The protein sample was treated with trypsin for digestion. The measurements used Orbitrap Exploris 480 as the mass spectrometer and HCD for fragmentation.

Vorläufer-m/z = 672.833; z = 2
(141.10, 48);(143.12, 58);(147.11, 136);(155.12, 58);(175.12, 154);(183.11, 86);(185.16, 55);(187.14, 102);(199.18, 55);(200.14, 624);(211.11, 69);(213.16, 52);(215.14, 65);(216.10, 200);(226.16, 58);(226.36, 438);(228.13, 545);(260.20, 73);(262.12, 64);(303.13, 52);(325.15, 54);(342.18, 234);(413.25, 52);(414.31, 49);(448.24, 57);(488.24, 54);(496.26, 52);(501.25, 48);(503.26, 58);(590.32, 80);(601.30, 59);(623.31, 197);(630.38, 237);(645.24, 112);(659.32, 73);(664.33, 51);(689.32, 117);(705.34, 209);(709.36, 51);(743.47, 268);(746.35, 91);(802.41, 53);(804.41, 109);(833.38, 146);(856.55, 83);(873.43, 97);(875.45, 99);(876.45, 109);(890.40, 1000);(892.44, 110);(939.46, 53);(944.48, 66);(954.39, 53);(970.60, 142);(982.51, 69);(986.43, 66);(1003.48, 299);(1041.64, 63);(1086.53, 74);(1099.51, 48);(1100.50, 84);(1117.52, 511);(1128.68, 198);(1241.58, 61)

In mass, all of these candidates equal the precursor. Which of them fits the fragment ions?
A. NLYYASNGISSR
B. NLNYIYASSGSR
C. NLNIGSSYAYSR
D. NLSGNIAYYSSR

Pick C, NLNIGSSYAYSR.

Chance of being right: 99%
What each peak is: 175.12: y(1) | 200.14: a(2) | 211.11: b(2)-NH3 | 228.13: b(2) | 325.15: b(3)-NH3 | 342.18: b(3) | 496.26: y(4) | 659.32: y(5) | 746.35: y(6) | 833.38: y(7) | 890.40: y(8) | 1003.48: y(9) | 1099.51: y(10)-H2O | 1100.50: y(10)-NH3 | 1117.52: y(10)